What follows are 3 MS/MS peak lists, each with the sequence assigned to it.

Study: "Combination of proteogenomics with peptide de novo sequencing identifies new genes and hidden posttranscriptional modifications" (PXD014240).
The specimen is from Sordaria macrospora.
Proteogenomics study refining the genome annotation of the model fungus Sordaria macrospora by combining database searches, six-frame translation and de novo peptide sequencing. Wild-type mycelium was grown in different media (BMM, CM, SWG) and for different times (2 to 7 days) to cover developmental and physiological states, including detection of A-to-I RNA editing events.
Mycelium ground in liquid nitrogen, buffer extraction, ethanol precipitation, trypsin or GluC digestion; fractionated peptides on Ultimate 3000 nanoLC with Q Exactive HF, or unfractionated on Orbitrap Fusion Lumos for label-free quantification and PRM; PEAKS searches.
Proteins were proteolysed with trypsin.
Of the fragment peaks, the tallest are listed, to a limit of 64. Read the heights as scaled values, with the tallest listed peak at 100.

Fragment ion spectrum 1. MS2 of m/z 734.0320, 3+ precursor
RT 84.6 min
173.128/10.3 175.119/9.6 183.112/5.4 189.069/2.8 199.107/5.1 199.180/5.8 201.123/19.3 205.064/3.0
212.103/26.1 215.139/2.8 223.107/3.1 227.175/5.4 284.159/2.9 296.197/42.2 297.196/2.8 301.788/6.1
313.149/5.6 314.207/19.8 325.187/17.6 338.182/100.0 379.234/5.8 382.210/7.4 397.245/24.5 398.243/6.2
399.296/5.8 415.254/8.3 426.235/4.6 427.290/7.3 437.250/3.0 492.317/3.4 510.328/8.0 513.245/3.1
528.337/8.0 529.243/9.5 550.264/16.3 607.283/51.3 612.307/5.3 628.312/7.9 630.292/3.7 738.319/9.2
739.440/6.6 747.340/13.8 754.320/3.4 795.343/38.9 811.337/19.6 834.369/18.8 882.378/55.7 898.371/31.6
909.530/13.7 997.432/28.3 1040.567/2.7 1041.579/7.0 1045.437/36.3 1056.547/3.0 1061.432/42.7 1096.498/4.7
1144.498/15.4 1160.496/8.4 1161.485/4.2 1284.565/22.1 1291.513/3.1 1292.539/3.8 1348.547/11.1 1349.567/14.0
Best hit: ISLITPNIGM(ox)VYSGMGPDYR (0.85) or ISLITPNIGMVYSGM(ox)GPDYR (0.15)
Calculated mass: 2199.0704 Da
Annotation for the leading candidate:
175.119: y1
338.182: y2
550.264: y4
607.283: y5
738.319: y6
795.343: y7
882.378: y8
1045.437: y9
1144.498: y10
1348.547: y12
201.123: b2
314.207: b3
427.290: b4
528.337: b5
739.440: b7
909.530: b9
1284.565: y12-64
183.112: b2-18
296.197: b3-18
510.328: b5-18
173.128: a2
399.296: a4
189.069: GM internal
199.107: TP internal
199.180: LI-28 internal
205.064: GM(ox) internal
212.103: PN internal
215.139: IT internal
227.175: LI internal
313.149: TPN internal
325.187: PNI internal
382.210: PNIG internal
415.254: SLIT internal
426.235: ITPN internal
529.243: PNIGM(ox) internal
628.312: PNIGM(ox)V internal

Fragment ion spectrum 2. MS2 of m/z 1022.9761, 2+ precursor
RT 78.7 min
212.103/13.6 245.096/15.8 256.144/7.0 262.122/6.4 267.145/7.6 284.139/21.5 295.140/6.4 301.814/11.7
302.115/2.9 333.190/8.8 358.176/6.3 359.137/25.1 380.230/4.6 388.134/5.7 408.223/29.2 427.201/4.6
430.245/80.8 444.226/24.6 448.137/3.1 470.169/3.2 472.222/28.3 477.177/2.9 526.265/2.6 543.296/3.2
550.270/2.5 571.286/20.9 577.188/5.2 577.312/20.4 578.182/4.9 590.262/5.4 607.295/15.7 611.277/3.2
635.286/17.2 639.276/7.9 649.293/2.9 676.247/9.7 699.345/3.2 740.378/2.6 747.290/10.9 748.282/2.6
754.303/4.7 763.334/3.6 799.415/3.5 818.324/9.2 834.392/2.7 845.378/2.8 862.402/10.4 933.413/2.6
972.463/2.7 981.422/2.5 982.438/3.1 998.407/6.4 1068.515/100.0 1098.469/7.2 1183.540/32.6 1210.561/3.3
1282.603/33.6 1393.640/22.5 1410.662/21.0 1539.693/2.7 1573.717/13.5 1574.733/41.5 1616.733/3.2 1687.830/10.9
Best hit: GGPM(ox)LYQVDPSGSYFPWK (0.99)
Calculated mass: 2043.9400 Da
Annotation:
333.190: y2
430.245: y3
577.312: y4
740.378: y5
1068.515: y9
1183.540: y10
1282.603: y11
1410.662: y12
1573.717: y13
212.103: b3
359.137: b4
472.222: b5
635.286: b6
763.334: b7
862.402: b8
1393.640: y12-17
295.140: b4-64
408.223: b5-64
571.286: b6-64
699.345: b7-64
845.378: b8-17
444.226: a5
245.096: PM(ox) internal
256.144: PW-28 internal
284.139: PW internal
302.115: GPM(ox) internal
358.176: PM(ox)L internal
639.276: PSGSYF internal

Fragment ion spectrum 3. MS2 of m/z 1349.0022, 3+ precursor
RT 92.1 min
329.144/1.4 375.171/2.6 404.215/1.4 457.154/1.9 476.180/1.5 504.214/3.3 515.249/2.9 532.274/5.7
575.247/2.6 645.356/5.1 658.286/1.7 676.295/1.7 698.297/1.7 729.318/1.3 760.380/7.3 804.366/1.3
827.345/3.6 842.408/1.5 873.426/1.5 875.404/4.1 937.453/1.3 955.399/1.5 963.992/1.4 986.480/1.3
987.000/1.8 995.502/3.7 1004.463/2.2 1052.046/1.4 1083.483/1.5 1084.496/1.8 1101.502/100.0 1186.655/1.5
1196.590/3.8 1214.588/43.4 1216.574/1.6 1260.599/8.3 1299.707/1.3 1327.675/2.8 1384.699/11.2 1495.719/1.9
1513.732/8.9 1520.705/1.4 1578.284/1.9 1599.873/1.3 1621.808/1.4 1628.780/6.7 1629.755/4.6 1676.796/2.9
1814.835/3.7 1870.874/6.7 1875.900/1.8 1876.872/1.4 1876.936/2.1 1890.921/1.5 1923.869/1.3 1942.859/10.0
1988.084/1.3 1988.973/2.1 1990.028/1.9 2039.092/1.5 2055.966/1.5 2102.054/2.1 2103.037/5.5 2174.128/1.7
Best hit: VM(ox)QEATQSGGVRPYGVSLLIAGWDEGILPEDDIQEQK (0.99)
Calculated mass: 4043.9786 Da
Annotation:
404.215: y3
532.274: y4
645.356: y5
760.380: y6
875.404: y7
1004.463: y8
1101.502: y9
1214.588: y10
1327.675: y11
1384.699: y12
1513.732: y13
1628.780: y14
1814.835: y15
2055.966: y18
375.171: b3
504.214: b4
575.247: b5
676.295: b6
804.366: b7
1260.599: b12
1520.705: b14
1676.796: b16
1876.936: b18
1990.028: b19
995.502: b19^2
1052.046: b20^2
2174.128: b21
515.249: y4-17
1083.483: y9-18
1084.496: y9-17
1196.590: y10-18
1495.719: y13-18
1890.921: y35-18^2
658.286: b6-18
873.426: b17-18^2
987.000: b19-17^2
2039.092: b20-64
329.144: QEA internal
457.154: PEDD internal
476.180: M(ox)QEA internal
698.297: PEDDIQ internal